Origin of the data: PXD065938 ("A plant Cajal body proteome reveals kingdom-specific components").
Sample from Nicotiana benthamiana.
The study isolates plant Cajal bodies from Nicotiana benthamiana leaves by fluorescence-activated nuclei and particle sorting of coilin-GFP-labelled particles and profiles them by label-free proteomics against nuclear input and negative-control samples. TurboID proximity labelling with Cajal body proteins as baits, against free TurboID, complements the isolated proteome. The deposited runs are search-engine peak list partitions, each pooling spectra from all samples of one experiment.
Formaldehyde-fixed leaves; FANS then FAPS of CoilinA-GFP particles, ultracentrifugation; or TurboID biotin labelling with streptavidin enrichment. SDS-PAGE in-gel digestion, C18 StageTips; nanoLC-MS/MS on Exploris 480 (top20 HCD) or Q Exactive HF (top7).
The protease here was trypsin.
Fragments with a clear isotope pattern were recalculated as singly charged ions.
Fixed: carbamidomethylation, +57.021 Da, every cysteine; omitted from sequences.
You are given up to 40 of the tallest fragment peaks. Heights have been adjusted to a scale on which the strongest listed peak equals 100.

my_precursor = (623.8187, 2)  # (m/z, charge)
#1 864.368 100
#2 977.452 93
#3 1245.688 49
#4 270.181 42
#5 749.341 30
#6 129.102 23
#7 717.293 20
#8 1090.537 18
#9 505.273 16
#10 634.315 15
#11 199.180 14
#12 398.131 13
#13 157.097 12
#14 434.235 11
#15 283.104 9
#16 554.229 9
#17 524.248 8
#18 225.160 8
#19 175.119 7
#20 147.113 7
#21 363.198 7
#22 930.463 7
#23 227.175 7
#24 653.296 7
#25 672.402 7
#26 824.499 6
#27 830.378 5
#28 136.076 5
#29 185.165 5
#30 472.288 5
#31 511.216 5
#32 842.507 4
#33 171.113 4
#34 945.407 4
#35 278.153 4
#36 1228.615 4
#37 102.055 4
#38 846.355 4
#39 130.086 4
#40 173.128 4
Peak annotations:
mz,ion
175.119,y1 +R
363.198,y3 +ST
434.235,y4 +A
505.273,y5 +A
634.315,y6 +E
749.341,y7 +D
864.368,y8 +D
977.452,y9 +L
1090.537,y10 +I
157.097,b2 +GV
270.181,b3 +I
846.355,y8-H2O
129.102,a2
199.180,internal IL-CO
227.175,internal IL
102.055,imm. E
Peptide candidates: {"GVILDDEAASTR": "99%"}
Elemental formula: C51H87N15O21 | Theoretical neutral mass: 1245.6201 Da | Explained intensity: 67% | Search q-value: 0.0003 | Stretches of unproven order: G1-V2, S10-T11